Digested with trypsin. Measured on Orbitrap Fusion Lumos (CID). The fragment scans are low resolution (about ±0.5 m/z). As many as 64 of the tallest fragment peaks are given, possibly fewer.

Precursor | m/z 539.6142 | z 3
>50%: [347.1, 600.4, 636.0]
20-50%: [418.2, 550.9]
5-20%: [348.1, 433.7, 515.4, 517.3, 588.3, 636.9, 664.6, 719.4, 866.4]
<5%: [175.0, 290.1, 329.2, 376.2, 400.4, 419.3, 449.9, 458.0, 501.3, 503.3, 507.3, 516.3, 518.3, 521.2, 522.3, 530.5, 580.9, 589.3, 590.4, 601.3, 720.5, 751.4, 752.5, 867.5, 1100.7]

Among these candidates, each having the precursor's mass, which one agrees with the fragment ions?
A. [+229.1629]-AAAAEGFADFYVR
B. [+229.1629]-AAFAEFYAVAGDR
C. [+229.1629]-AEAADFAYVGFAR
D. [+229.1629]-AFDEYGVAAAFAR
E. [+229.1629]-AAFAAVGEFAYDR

B fits best. Number of matched b and y ions: 1 for A, 13 for B, 3 for C, 1 for D and 4 for E.

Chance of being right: 0.99
Fragment ions:
636.0	b10++
347.1	y3
600.4	b9++
550.9	b8++
418.2	y4
515.4	b7++
517.3	y5
866.4	b6
588.3	y6
719.4	b5
433.7	b6++
664.6	b11++
751.4	y7
419.3	y4 13C
518.3	y5 13C
867.5	b6 13C
589.3	y6 13C
449.9	y8++
376.2	y7++
290.1	y2
720.5	b5 13C
752.5	y7 13C